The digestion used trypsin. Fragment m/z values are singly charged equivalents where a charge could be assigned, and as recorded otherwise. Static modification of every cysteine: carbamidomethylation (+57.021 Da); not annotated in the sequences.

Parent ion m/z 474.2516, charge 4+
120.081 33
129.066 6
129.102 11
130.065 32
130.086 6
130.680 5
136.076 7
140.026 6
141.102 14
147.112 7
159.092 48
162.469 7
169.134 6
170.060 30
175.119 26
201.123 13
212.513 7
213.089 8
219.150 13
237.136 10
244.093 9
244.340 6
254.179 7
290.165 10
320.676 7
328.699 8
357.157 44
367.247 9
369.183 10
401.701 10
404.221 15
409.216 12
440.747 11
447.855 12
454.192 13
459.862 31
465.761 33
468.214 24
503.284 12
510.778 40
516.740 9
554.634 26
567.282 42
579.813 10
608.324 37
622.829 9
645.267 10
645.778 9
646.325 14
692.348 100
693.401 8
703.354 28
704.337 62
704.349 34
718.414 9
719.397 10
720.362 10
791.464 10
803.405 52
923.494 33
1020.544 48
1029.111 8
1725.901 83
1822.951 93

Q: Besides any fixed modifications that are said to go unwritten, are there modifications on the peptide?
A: Yes - oxidation on M15.

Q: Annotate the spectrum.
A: 1822.951 [y16], 1725.901 [y15], 704.337 [y6], 803.405 [y7], 567.282 [y5], 608.324 [y16^3], 468.214 [y4], 141.102 [a2], 503.284 [y5-CH4SO], 129.102 [y1-H2O], 622.829 [y11^2], 516.740 [y9^2], 367.247 [int. PIR], 147.112 [y1], 130.086 [y1-NH3]

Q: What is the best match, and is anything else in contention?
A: APIRPDLVNDVHVSM[Oxidation]SK
Conf.: 99%
Alternative assignments: none found

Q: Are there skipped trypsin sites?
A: Missed sites: 0.